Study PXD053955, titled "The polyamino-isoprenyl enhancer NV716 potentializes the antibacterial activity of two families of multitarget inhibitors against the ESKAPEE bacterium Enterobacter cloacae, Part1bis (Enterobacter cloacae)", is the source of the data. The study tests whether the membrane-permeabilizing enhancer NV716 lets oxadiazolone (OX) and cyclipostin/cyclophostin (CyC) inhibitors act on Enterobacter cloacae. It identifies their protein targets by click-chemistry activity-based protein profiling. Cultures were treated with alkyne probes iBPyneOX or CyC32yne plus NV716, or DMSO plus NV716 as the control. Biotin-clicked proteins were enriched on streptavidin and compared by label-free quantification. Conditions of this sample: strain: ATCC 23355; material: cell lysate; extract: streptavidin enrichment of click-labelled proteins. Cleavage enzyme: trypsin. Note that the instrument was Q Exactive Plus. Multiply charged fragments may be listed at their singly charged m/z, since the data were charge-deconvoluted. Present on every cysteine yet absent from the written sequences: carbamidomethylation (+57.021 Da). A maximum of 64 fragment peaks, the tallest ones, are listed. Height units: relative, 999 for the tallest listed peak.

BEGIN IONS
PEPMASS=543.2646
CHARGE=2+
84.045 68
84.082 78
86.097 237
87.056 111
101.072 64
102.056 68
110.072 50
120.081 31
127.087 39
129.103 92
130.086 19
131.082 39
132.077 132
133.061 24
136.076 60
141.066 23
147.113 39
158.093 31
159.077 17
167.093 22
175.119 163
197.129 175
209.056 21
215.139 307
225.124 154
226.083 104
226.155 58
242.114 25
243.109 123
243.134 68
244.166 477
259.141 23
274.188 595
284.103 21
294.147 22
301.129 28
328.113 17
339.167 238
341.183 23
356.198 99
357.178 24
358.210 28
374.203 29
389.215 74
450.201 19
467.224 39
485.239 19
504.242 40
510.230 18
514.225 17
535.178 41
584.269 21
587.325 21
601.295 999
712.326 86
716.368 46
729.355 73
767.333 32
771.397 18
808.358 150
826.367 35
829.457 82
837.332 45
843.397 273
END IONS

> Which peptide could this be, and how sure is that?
{"ELNQPDDVR": "secure"}

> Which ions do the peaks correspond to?
175.119 [y1], 274.188 [y2], 389.215 [y3], 504.242 [y4], 601.295 [y5], 729.355 [y6], 843.397 [y7], 243.134 [b2], 357.178 [b3], 485.239 [b4], 158.093 [y1-17], 584.269 [y5-17], 712.326 [y6-17], 826.367 [y7-17], 225.124 [b2-18], 339.167 [b3-18], 467.224 [b4-18], 102.056 [a1], 215.139 [a2], 243.109 [internal NQ], 328.113 [internal PDD], 84.045 [imm. E-18], 86.097 [imm. L/I], 87.056 [imm. N], 101.072 [imm. Q]

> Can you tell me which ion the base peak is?
The identity of the m/z 601.295 peak is y5: the last 5 residues (PDDVR), charge 1+.